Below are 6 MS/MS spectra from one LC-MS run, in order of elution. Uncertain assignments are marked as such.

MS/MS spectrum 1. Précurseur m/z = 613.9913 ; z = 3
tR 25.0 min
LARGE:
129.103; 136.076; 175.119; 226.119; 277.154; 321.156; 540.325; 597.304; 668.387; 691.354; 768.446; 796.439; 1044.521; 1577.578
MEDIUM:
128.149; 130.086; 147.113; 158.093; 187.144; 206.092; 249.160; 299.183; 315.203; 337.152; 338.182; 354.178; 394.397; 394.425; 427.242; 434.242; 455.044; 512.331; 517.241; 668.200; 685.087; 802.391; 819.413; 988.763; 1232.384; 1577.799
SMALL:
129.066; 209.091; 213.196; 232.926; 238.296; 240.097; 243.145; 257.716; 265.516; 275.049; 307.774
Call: none found

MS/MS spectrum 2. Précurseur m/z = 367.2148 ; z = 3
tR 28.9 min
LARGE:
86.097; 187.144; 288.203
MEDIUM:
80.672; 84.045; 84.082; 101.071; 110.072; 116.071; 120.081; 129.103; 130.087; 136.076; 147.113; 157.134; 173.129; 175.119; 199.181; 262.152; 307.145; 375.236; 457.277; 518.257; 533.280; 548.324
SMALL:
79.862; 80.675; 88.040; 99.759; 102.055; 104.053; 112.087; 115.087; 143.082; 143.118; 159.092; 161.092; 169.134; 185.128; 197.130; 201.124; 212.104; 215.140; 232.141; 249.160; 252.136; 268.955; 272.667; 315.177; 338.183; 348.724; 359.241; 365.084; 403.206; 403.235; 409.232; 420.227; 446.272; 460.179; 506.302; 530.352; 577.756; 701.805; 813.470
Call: unknown

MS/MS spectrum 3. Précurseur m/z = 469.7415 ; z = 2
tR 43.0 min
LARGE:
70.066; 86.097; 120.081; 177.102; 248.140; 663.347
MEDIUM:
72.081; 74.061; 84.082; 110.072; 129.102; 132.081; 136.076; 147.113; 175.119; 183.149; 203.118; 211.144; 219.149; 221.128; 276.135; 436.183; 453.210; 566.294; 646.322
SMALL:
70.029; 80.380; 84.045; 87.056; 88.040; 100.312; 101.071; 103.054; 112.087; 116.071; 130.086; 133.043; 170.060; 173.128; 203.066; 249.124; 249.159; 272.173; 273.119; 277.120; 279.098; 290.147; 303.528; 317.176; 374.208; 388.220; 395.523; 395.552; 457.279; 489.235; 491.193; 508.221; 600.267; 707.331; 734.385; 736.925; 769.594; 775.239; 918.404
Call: no confident match

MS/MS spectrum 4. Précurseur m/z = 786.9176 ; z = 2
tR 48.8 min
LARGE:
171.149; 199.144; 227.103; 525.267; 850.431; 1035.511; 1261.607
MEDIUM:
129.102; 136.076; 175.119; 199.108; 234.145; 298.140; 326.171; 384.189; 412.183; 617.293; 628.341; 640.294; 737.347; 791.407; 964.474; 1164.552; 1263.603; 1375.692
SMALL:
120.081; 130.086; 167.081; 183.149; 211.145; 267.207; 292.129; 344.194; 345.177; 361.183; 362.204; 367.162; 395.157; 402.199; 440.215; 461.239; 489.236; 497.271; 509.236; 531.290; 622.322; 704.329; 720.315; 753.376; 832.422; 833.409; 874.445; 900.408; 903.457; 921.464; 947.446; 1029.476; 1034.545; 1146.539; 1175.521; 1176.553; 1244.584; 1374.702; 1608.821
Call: no reliable match
Some peaks fit a peptide that may have been co-isolated: KDLYSNTVLSGGSTM[+15.9949]YPGIADR (3+), giving y1 175.119, y3 361.183, y5 531.290, y6 628.341, y7 791.407, b8 921.464, b9 1034.545

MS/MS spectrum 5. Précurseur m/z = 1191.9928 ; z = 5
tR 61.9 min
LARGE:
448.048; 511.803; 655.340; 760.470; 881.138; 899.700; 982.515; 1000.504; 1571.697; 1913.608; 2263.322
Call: unidentified

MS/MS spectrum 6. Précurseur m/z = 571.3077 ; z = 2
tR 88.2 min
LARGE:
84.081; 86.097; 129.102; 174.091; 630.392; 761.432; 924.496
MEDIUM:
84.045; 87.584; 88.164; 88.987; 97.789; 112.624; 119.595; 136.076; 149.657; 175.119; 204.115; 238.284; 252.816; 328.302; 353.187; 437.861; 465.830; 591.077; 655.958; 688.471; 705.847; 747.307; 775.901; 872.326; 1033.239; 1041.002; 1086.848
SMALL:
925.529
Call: unknown

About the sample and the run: Organism: Schistosoma mansoni. Recorded for this sample: material: esophageal fragment; time: adult, 45 days after mouse infection. Proteins were subjected to digestion with trypsin.